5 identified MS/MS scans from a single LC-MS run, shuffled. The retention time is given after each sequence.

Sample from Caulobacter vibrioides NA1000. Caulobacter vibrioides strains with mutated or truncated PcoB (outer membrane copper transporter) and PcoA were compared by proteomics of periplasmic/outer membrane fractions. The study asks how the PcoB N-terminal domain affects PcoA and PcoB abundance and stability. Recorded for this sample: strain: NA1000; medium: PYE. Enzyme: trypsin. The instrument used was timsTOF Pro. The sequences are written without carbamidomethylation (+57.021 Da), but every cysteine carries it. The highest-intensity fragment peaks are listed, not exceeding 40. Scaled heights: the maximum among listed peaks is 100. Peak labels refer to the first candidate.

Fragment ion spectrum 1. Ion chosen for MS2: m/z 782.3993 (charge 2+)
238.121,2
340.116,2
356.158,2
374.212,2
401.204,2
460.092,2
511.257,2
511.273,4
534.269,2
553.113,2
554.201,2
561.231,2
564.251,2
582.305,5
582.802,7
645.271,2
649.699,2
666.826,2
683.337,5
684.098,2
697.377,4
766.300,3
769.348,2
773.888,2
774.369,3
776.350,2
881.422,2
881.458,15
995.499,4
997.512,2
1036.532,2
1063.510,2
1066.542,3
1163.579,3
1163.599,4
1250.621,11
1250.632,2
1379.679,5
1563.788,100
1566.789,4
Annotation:
  1563.788 prec
  881.458 y9
  1250.621 y13
  582.802 y12 2+ M+1
  1379.679 y14
  683.337 b7
  582.305 y12 2+
  697.377 y7
  511.273 y5
  1163.599 y12
  995.499 y10
  1066.542 y11
  773.888 prec-NH3 2+
  401.204 b4
  666.826 b14 2+
  374.212 y4
Leading candidate: ALESPANPSSVHAAGR
Chance of being right: 99%
Also possible: nothing close
Recorded at 18.3 min

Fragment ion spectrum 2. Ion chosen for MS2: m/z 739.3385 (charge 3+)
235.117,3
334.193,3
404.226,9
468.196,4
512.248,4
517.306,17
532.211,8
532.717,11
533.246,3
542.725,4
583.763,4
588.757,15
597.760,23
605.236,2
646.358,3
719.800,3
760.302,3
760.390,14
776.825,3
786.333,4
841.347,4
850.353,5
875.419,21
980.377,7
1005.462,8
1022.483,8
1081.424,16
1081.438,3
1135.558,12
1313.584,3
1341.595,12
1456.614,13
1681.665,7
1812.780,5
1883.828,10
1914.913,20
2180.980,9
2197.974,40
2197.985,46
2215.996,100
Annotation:
  2215.996 prec
  597.760 b11 2+
  875.419 y8
  1914.913 y17
  517.306 y5
  588.757 b11-H2O 2+
  760.390 y7
  1456.614 b13
  1135.558 y10
  1341.595 b12
  532.717 b10-H2O 2+ M+1
  1883.828 b17
  404.226 y4
  532.211 b10-H2O 2+
  1022.483 y9
  1005.462 y9-NH3
  1681.665 b15-H2O
  980.377 b9
  1812.780 b16
  850.353 b15 2+
  841.347 b15-H2O 2+
  646.358 y6
  1313.584 a12
  235.117 PH internal
  760.302 b7
  719.800 b13-H2O 2+
  776.825 b14-H2O 2+
  1081.438 b10
  605.236 b6-H2O
Leading candidate: EGDPHSHGYTLFDNEIAASR
Chance of being right: 99%
Also possible: nothing close
Recorded at 32.0 min

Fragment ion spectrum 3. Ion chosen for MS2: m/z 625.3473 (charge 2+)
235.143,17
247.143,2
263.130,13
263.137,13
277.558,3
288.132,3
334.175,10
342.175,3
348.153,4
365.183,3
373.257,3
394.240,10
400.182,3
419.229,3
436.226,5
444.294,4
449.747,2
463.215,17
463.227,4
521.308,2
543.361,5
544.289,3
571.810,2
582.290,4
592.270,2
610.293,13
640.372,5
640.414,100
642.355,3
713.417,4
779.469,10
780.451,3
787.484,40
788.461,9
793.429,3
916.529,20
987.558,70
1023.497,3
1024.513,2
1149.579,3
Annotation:
  640.414 y6
  987.558 y9
  787.484 y7
  916.529 y8
  235.143 a2
  463.215 b4
  610.293 b5
  263.137 b2
  334.175 b3
  394.240 y7 2+
  543.361 y5
  582.290 a5
  348.153 AEF internal
  444.294 y4
  373.257 y3
  592.270 b5-H2O
Leading candidate: YVAEFPVAVVR
Chance of being right: 99%
Also possible: nothing close
Recorded at 41.5 min

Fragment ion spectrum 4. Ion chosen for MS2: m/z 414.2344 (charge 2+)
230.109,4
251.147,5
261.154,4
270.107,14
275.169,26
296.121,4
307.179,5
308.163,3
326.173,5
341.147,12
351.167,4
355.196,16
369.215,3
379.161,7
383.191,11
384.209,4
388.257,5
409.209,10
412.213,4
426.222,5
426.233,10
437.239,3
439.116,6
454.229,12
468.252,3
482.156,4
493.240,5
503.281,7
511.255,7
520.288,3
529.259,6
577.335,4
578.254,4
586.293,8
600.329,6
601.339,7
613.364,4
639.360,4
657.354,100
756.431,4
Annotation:
  657.354 y7
  275.169 y3
  270.107 GPD internal
  454.229 PDLAG internal
  383.191 GPDL internal
  503.281 y5
  600.329 y6
  307.179 b4-H2O
  388.257 y4
  326.173 PDL internal
  756.431 y8
Leading candidate: AVGPDLAGK
Chance of being right: 99%
Also possible: nothing close
Recorded at 18.6 min

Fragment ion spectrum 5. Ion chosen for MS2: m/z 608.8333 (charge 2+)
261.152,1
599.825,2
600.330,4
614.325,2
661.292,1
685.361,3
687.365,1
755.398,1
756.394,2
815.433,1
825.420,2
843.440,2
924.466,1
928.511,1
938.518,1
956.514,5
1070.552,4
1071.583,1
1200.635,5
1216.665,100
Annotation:
  1216.665 prec
  956.514 b9
  1070.552 b10
  600.330 prec-NH3 2+
  685.361 b6
  599.825 prec-H2O 2+
  756.394 b7
  825.420 b8-H2O
  843.440 b8
  614.325 b5
  261.152 y2
  1071.583 y10-NH3
  938.518 b9-H2O
  815.433 a8
Leading candidate: QRTDIAASLNK
Chance of being right: 99%
Also possible: nothing close
Recorded at 17.4 min